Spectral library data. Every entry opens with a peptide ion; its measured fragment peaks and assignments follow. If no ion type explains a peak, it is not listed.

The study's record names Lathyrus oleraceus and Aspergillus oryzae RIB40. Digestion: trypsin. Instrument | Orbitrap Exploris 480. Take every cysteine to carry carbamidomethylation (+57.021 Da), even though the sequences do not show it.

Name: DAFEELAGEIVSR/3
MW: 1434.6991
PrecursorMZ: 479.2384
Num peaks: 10
120.081 878 immonium F
159.077 715 a(2)
175.118 533 y(1)
187.072 557 b(2)
262.153 261 y(2)
334.143 275 b(3)
361.221 829 y(3)
474.307 750 y(4)
603.352 355 y(5)
660.369 999 y(6)
Posterior probability: 99%